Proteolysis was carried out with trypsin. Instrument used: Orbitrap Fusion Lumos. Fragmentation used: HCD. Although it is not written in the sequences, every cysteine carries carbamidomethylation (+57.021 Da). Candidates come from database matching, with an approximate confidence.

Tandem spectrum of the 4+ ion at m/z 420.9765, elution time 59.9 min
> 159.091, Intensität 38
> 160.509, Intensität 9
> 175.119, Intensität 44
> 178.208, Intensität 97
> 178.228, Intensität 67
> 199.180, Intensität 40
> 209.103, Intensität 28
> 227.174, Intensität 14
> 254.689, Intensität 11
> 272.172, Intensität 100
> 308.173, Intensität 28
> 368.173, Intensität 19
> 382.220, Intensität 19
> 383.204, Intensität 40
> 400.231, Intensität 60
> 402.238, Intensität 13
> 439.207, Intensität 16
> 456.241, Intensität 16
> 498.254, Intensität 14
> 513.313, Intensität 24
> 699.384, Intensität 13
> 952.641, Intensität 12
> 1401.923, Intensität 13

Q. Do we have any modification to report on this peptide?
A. Yes. To report: a diglycine remnant of ubiquitin on K6.

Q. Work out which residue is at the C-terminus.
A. Residue: arginine (R).

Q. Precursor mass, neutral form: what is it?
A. 1679.877 Da. Working: subtract the proton mass 1.00728 from the m/z, then multiply by 4.

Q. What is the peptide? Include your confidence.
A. MVHAIK(gg)MGWIQPR (prob. 0.99)

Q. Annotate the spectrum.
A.
| m/z | ion |
|---|---|
| 159.091 | imm. W |
| 175.119 | y1 |
| 209.103 | int. HA |
| 272.172 | y2 |
| 308.173 | int. VHA |
| 368.173 | b3 |
| 382.220 | y3-H2O |
| 383.204 | y3-NH3 |
| 400.231 | y3 |
| 439.207 | b4 |
| 513.313 | y4 |
| 699.384 | y5 |